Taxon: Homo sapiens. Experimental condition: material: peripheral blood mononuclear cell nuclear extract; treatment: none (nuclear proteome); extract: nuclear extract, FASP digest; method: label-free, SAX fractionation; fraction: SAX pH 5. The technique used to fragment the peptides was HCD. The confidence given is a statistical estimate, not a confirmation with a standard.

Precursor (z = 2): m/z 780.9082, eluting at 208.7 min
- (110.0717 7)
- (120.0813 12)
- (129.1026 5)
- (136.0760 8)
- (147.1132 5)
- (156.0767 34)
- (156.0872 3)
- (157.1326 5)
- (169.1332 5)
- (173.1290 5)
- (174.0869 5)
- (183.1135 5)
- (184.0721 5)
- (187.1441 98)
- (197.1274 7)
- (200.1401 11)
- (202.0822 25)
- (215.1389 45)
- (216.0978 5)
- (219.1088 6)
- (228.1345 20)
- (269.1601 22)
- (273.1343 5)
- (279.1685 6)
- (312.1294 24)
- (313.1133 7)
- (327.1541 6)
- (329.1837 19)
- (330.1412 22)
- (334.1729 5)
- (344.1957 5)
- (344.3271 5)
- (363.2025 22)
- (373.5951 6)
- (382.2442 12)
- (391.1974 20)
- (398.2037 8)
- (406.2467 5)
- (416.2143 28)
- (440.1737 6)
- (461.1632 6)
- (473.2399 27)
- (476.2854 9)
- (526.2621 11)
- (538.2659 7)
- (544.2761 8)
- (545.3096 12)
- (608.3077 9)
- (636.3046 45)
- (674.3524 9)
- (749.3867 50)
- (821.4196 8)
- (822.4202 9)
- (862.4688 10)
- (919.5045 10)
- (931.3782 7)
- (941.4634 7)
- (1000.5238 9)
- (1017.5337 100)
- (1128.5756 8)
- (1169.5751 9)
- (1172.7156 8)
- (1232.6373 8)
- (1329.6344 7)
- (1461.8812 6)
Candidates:
1. TLNSQPVFEYILH: 0.99
Precursor error: +2.2 ppm
Share of listed intensity explained: 77%
Bond coverage: 10 of 12
Protein match: Terminal uridylyltransferase 7 (TUT7, Q5VYS8)
Peak assignments: H immonium (110.0717), F immonium (120.0813), Y immonium (136.0760), y1 (156.0767), internal NS-CO (174.0869), internal NS-H2O (184.0721), a2 (187.1441), b2-H2O (197.1274), internal LN-CO (200.1401), internal NS (202.0822), b2 (215.1389), internal SQ (216.0978), internal LN (228.1345), y2 (269.1601), internal NSQ-H2O (312.1294), b3 (329.1837), internal NSQ (330.1412), internal PVF (344.1957), y3 (382.2442), b4-H2O (398.2037), b4 (416.2143), internal PVFE (473.2399), b5-H2O (526.2621), b5 (544.2761), y4 (545.3096), y10-NH3++ (608.3077), internal PVFEY (636.3046), y5 (674.3524), internal PVFEYI (749.3867), y6 (821.4196), y6 M+1 (822.4202), y8 (1017.5337), y9-NH3 (1128.5756), y10 (1232.6373), y11-NH3 (1329.6344)